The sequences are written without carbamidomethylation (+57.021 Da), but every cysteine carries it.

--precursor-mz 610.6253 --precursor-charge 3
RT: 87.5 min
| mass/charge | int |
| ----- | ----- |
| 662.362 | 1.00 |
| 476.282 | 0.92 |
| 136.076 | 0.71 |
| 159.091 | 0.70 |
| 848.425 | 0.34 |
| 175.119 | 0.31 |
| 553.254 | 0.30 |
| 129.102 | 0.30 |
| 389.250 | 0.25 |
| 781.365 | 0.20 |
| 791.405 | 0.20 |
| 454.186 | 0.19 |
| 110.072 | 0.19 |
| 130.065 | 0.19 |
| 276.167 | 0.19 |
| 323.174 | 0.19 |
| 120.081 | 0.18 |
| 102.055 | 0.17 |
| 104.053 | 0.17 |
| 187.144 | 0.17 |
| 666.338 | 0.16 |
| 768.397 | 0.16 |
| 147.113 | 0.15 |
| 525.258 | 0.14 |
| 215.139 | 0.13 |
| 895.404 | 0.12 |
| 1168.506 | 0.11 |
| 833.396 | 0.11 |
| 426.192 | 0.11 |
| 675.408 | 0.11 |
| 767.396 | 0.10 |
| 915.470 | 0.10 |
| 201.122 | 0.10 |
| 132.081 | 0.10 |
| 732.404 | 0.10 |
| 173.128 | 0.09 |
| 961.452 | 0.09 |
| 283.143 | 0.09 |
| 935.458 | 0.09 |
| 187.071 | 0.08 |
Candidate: MANHVLDNSGEWSLTR (confident)
Modified residues: none
Chemical formula: C77H120N24O26S
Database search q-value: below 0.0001
Species: Mus musculus
Order not fixed by the main ion series: M1-H4
Assigned peaks:
ion	m/z
Imm-E	102.055
Imm-M	104.053
Imm-H	110.072
Imm-W	159.091
internal-SL-CO	173.128
y1	175.119
internal-GE	187.071
internal-LT-CO	187.144
internal-SL	201.122
internal-LT	215.139
y2	276.167
y5-NH3(2+)	323.174
y3	389.250
a4	426.192
b4	454.186
y4	476.282
y9(2+)	525.258
b5	553.254
y5	662.362
b6	666.338
b7	781.365
y6	791.405
y7	848.425
b8	895.404
y8	935.458
b11	1168.506

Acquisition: Taxon: Mus musculus. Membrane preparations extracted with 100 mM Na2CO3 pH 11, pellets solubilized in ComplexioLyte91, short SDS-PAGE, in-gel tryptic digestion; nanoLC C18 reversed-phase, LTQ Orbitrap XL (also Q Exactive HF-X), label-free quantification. Experimental condition: genotype: wild type; material: intestine; extract: integral membrane fraction (carbonate-extracted); time: adult. Cleavage enzyme: trypsin.